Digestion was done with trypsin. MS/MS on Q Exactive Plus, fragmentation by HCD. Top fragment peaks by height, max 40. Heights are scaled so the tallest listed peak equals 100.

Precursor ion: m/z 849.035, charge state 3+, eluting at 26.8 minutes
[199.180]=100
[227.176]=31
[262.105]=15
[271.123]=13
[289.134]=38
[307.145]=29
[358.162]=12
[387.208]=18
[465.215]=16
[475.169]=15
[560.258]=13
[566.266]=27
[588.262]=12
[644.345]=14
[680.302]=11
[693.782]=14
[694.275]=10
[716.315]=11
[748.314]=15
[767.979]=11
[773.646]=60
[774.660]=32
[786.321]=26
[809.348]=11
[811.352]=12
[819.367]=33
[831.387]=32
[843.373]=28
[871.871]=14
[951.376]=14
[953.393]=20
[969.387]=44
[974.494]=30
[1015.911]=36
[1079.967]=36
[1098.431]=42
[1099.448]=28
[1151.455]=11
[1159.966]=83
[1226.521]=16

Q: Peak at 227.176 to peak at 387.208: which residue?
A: A gap of 160.032 fits cysteine (C) with carbamidomethylation, residue mass 160.031.

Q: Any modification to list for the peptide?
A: Yes. To report: carbamidomethylation on C3, carbamidomethylation on C6, carbamidomethylation on C11, carbamidomethylation on C14 and carbamidomethylation on C20.

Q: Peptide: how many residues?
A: 21 residues long.

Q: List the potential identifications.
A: LIC[+57.0215]KEC[+57.0215]AVANC[+57.0215]KEC[+57.0215]ENTGTC[+57.0215]K
Match confidence: very strong, 99%

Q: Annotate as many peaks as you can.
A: 199.180 a2, 1159.966 y19²⁺, 969.387 y8, 1098.431 y9, 289.134 y2-H2O, 1079.967 y18²⁺, 1015.911 y17²⁺, 227.176 b2, 974.494 b8, 307.145 y2, 843.373 p-NH3³⁺, 566.266 y5, 786.321 y13²⁺, 387.208 b3, 465.215 y4, 1226.521 y10, 951.376 y16²⁺, 693.782 y11²⁺, 644.345 b5, 811.352 y20³⁺, 680.302 y6, 809.348 y7, 1151.455 y19-NH3²⁺